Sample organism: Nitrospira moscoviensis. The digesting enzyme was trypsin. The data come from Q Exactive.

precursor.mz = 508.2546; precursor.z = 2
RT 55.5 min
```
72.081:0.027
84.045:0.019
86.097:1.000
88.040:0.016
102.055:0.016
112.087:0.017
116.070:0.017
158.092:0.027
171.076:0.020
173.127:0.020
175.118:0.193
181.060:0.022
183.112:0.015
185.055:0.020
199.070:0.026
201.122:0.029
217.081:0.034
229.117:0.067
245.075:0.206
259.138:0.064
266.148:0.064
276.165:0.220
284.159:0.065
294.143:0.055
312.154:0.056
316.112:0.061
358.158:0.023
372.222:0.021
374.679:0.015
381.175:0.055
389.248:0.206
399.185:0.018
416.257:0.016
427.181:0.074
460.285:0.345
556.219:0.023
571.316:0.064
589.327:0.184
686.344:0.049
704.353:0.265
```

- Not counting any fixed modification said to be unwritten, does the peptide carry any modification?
  Yes. To be listed: cyclisation to pyroglutamate on the N-terminus.

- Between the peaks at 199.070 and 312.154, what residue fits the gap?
  Gap: 113.084 | Match: leucine or isoleucine (L/I) | Residue mass: 113.084

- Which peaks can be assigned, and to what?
  m/z 175.118: y1 +R
m/z 276.165: y2 +T
m/z 389.248: y3 +L
m/z 460.285: y4 +A
m/z 589.327: y5 +E
m/z 704.353: y6 +D
m/z 199.070: b2 +[Gln->pyro-Glu]-QS
m/z 312.154: b3 +I
m/z 427.181: b4 +D
m/z 556.219: b5 +E
m/z 158.092: y1-NH3
m/z 259.138: y2-NH3
m/z 372.222: y3-NH3
m/z 571.316: y5-H2O
m/z 686.344: y6-H2O
m/z 181.060: b2-H2O
m/z 294.143: b3-H2O
m/z 84.045: a1
m/z 171.076: a2
m/z 284.159: a3
m/z 399.185: a4
m/z 173.127: internal SI-CO
m/z 183.112: internal SI-H2O
m/z 201.122: internal SI
m/z 217.081: internal DE-CO
m/z 229.117: internal ID
m/z 245.075: internal DE
m/z 316.112: internal DEA
m/z 358.158: internal IDE
m/z 86.097: imm(L/I)
m/z 88.040: imm(D)
m/z 102.055: imm(E)
m/z 112.087: imm(R-NH3)

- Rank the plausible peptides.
  [Gln->pyro-Glu]-QSIDEALTR (very strong, 99%)

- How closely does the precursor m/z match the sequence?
  From the calculated m/z, 508.2564, an error of -3.5 ppm follows.

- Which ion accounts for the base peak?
  m/z 86.097 is assigned as imm(L/I), that is, the immonium ion of leucine or isoleucine.

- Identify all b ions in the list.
  b2, b3, b4 and b5.